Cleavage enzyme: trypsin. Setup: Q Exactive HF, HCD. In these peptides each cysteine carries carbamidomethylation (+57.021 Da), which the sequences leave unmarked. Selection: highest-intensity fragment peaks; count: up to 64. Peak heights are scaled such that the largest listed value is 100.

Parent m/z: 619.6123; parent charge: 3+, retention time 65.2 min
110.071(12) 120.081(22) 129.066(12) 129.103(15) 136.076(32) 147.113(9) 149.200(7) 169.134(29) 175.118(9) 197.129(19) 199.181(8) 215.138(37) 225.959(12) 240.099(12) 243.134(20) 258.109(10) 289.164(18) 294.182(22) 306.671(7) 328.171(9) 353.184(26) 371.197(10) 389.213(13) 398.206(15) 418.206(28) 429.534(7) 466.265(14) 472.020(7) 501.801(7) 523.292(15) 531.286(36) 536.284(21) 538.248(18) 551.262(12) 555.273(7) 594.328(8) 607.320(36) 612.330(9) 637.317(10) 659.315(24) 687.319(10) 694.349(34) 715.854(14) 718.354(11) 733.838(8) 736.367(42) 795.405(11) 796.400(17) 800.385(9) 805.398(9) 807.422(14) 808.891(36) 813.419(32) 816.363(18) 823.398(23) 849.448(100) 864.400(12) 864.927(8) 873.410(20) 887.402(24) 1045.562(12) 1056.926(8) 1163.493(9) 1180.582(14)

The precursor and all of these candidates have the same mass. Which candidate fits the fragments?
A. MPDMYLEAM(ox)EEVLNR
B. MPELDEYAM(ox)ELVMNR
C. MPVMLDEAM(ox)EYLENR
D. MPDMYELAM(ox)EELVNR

Candidate C: MPVMLDEAM(ox)EYLENR. Ion matches (b and y): 2 for A, 2 for B, 11 for C and 2 for D.

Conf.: 99%
Fragment ions:
| m/z | ion |
|---|---|
| 531.29 | y4 |
| 694.35 | y5 |
| 136.08 | imm Y |
| 418.21 | y3 |
| 887.40 | b8 |
| 823.40 | y6 |
| 289.16 | y2 |
| 816.36 | b7 |
| 687.32 | b6 |
| 1163.49 | b10 |
| 805.40 | y6-H2O |
| 175.12 | y1 |
| 328.17 | b3 |
Probably mixed in: EQLLQSNPVLEAFGNAK [z=3] - y1 147.11, b2 258.11, y4 389.21, y5 536.28, y6 607.32, y7 736.37, y8 849.45, y10 1045.56